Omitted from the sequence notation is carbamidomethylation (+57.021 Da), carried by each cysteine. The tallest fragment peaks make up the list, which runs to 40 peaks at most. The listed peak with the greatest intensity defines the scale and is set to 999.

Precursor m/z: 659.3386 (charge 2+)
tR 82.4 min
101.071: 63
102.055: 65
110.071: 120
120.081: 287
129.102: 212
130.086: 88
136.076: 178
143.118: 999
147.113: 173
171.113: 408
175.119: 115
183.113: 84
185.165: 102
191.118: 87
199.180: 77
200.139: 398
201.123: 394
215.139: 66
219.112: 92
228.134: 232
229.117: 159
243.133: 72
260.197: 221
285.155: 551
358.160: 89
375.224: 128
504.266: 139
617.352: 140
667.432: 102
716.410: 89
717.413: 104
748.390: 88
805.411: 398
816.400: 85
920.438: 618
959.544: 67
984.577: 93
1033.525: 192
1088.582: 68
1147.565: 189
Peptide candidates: {"GINLDGMLEDLK": 0.99}
Formula: C56H96N14O20S | Error: -1.5 ppm | Intensity explained: 77% | Backbone bonds with an ion: 10 of 11 | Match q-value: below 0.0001 | Protein match: Aspartate aminotransferase (100120655, A0A7M7HB28) | Position in protein: 161-172 | Organism: Nasonia vitripennis | Neutral mass: 1316.663 Da
Peaks accounted for: 147.113 (y1) | 260.197 (y2) | 375.224 (y3) | 504.266 (y4) | 617.352 (y5) | 748.390 (y6) | 805.411 (y7) | 920.438 (y8) | 1033.525 (y9) | 1147.565 (y10) | 171.113 (b2) | 285.155 (b3) | 129.102 (y1-H2O) | 130.086 (y1-NH3) | 143.118 (a2) | 200.139 (internal IN-CO) | 201.123 (internal LD-CO) | 215.139 (internal LE-CO) | 228.134 (internal IN) | 229.117 (internal LD) | 243.133 (internal LE) | 358.160 (internal LED) | 102.055 (imm E)

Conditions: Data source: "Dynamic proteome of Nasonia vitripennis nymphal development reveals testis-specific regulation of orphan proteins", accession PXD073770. The sample analysed here came from Nasonia vitripennis. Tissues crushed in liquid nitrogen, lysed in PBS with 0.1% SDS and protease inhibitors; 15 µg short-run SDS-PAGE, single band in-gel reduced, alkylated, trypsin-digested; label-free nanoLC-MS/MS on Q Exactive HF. For digestion, trypsin was used. Instrument used: Q Exactive HF.